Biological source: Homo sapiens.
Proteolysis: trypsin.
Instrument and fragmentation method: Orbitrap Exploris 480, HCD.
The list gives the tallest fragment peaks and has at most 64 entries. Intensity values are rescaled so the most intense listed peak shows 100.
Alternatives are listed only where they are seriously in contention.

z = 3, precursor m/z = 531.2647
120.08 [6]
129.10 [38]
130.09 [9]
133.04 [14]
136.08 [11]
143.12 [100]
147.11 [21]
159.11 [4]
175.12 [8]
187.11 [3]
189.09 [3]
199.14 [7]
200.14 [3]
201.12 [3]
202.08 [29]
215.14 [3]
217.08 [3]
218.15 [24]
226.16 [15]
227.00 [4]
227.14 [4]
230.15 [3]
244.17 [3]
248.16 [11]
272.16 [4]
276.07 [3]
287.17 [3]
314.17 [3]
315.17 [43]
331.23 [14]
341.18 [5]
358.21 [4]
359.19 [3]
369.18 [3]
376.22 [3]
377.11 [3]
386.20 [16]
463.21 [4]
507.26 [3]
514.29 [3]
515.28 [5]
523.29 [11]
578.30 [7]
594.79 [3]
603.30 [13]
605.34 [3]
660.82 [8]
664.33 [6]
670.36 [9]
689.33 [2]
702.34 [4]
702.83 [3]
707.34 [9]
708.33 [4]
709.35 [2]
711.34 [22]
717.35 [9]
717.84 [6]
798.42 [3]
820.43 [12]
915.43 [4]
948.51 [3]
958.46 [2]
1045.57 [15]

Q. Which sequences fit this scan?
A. [Carbamidomethyl]-ITDC[Carbamidomethyl]PKLEAMQTK (confidence 85%)

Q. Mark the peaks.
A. 129.10 = y1-H2O; 130.09 = y1-NH3; 133.04 = imm(C(cam)); 143.12 = a1; 147.11 = y1; 189.09 = int. TD-CO; 217.08 = int. TD; 226.16 = int. PK; 230.15 = y2-H2O; 244.17 = a2; 248.16 = y2; 272.16 = b2; 276.07 = int. DC[Carbamidomethyl]; 314.17 = int. LEA; 358.21 = y3-H2O; 359.19 = a3; 369.18 = b3-H2O; 376.22 = y3; 377.11 = int. TDC[Carbamidomethyl]; 507.26 = y4; 523.29 = y9(2+); 578.30 = y5; 594.79 = y10-NH3(2+); 603.30 = y10(2+); 660.82 = y11(2+); 670.36 = int. PKLEAM; 689.33 = y6-H2O; 702.34 = y12-H2O(2+); 702.83 = y12-NH3(2+); 707.34 = y6; 711.34 = y12(2+); 820.43 = y7; 948.51 = y8; 1045.57 = y9

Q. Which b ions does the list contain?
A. b2.

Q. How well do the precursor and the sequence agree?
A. Calculated m/z 531.2655 implies an error of -1.4 ppm.

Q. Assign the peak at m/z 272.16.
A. m/z 272.16 is identified as b2, representing the first 2 residues (IT), charge 1+.

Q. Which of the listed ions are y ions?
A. y1, y2, y3, y4, y5, y6, y7, y8, y9, y10, y11 and y12.